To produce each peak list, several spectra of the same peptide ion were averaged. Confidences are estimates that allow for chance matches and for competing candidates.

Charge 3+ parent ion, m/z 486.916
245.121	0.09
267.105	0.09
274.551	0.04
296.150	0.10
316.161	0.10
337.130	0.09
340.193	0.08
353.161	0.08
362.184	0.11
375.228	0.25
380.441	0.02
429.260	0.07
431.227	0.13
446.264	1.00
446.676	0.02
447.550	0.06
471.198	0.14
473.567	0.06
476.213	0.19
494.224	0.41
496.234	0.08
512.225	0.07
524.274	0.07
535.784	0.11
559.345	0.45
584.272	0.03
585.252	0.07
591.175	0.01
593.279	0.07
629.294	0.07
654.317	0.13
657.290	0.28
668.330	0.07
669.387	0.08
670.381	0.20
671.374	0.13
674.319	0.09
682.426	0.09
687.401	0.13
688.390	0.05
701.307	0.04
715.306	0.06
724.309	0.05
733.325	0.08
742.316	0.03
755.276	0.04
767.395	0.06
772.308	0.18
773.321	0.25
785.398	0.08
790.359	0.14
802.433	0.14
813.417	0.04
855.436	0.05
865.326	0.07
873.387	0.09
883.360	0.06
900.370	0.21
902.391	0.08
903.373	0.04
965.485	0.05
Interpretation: HELNYN(deam)QIALSR (99%)
Modifications: deamidation on N6
Calculated monoisotopic mass: 1457.7263 Da
Explained intensity: 56%
Species: Zea mays
Matched peaks: 375.228 y3 | 446.264 y4 | 559.345 y5 | 687.401 y6 | 802.433 y7 | 965.485 y8 | 267.105 b2 | 494.224 b4 | 657.290 b5 | 772.308 b6 | 900.370 b7 | 245.121 y2-NH3 | 669.387 y6-H2O | 670.381 y6-NH3 | 785.398 y7-NH3 | 476.213 b4-H2O | 755.276 b6-NH3 | 629.294 a5 | 671.374 y6-NH3 M+1

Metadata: This sample is of Zea mays origin. Precursors were fragmented using CID.